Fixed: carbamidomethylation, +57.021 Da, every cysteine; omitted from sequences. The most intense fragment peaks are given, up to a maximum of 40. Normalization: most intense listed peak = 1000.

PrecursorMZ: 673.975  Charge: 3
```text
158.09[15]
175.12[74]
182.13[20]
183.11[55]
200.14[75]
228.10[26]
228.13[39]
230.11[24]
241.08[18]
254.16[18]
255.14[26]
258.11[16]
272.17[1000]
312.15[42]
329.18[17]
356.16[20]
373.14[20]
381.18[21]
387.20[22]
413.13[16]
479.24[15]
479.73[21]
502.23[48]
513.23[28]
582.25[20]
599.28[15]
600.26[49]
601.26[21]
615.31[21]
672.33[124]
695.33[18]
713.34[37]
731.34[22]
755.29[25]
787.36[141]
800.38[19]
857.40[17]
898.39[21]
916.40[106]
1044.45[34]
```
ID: QVTSN(deam)SLSGTQEDGLDDPR, probability 0.50 / QVTSNSLSGTQ(deam)EDGLDDPR, probability 0.45
From protein: Alpha-2-macroglobulin receptor-associated protein (LRPAP1, P30533); Species: Homo sapiens; Precursor neutral mass: 2018.903 Da
Annotated peaks for the leading candidate: {"175.12": "y1", "272.17": "y2", "387.20": "y3", "502.23": "y4", "615.31": "y5", "672.33": "y6", "787.36": "y7", "916.40": "y8", "1044.45": "y9", "228.13": "b2", "329.18": "b3", "158.09": "y1-NH3", "254.16": "y2-H2O", "255.14": "y2-NH3", "898.39": "y8-H2O", "312.15": "b3-NH3", "513.23": "b5-H2O", "600.26": "b6-H2O", "713.34": "b7-H2O", "800.38": "b8-H2O", "857.40": "b9-H2O", "200.14": "a2", "230.11": "internal TQ", "258.11": "internal QE", "373.14": "internal QED"}

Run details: The analysed material came from Homo sapiens. The proteins underwent trypsin digestion. For these spectra the fragmentation method was HCD.